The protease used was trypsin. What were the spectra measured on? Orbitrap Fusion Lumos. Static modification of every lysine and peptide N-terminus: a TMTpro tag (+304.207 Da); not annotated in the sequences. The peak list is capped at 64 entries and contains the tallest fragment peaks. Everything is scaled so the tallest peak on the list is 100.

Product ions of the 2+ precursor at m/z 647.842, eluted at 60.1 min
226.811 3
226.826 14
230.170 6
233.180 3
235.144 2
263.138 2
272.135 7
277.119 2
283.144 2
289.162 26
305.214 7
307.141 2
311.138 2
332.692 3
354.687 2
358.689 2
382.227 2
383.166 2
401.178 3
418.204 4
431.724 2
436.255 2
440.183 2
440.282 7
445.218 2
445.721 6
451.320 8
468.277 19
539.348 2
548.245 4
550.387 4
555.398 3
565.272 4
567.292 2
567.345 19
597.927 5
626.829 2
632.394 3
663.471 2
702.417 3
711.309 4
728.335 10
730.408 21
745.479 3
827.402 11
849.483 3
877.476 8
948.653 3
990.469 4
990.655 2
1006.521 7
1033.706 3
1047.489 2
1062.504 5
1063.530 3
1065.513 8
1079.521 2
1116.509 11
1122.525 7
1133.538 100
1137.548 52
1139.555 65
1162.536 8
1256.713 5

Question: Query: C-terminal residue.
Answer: Arginine, symbol R.

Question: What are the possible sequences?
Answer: YVYFEGGR
ID confidence: very high

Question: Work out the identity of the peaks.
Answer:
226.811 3 unassigned
226.826 14 unassigned
230.170 6 unassigned
233.180 3 unassigned
235.144 2 unassigned
263.138 2 unassigned
272.135 7 y(3)-NH3
277.119 2 unassigned
283.144 2 unassigned
289.162 26 y(3)
305.214 7 whole tag
307.141 2 unassigned
311.138 2 unassigned
332.692 3 unassigned
354.687 2 unassigned
358.689 2 unassigned
382.227 2 unassigned
383.166 2 unassigned
401.178 3 y(4)-NH3
418.204 4 y(4)
431.724 2 unassigned
436.255 2 unassigned
440.183 2 YFE internal
440.282 7 a(1)
445.218 2 unassigned
445.721 6 unassigned
451.320 8 unassigned
468.277 19 b(1)
539.348 2 a(2)
548.245 4 y(5)-NH3
550.387 4 unassigned
555.398 3 unassigned
565.272 4 y(5)
567.292 2 unassigned
567.345 19 b(2)
597.927 5 unassigned
626.829 2 unassigned
632.394 3 unassigned
663.471 2 unassigned
702.417 3 a(3)
711.309 4 y(6)-NH3
728.335 10 y(6)
730.408 21 b(3)
745.479 3 unassigned
827.402 11 y(7)
849.483 3 a(4)
877.476 8 b(4)
948.653 3 unassigned
990.469 4 unassigned
990.655 2 unassigned
1006.521 7 b(5)
1033.706 3 unassigned
1047.489 2 unassigned
1062.504 5 unassigned
1063.530 3 unassigned
1065.513 8 unassigned
1079.521 2 unassigned
1116.509 11 unassigned
1122.525 7 unassigned
1133.538 100 unassigned
1137.548 52 unassigned
1139.555 65 unassigned
1162.536 8 unassigned
1256.713 5 unassigned

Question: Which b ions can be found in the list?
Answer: b1, b2, b3, b4 and b5.